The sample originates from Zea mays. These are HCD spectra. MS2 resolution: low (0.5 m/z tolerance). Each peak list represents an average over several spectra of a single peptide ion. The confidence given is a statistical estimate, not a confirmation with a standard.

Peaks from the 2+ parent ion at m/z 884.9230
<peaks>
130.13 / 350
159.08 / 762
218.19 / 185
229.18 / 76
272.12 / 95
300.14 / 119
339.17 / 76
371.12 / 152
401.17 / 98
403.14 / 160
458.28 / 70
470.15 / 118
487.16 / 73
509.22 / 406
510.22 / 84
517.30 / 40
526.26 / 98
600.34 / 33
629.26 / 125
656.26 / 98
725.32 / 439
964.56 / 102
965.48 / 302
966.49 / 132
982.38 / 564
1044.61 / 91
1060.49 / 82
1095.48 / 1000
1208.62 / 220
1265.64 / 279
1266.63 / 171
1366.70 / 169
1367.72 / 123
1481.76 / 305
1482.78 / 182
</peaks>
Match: WTDTGILQESESGFAK
Chance of being right: 99%
Monoisotopic mass: 1767.8315 Da
Explained intensity: 67%
Backbone bonds with an ion: 10 of 15
Stretches of unproven order: W1-T2, S10-E11, S12-F14, A15-K16
Fragment matches:
m/z 130.13: y1-NH3
m/z 218.19: y2
m/z 403.14: b3
m/z 458.28: b8 2+
m/z 487.16: b4-NH3
m/z 509.22: y5
m/z 510.22: y5 13C
m/z 656.26: b6-H2O
m/z 725.32: y7
m/z 982.38: y9
m/z 1044.61: b9
m/z 1095.48: y10
m/z 1208.62: y11
m/z 1265.64: y12
m/z 1266.63: y12 13C
m/z 1366.70: y13
m/z 1367.72: y13 13C
m/z 1481.76: y14
m/z 1482.78: y14 13C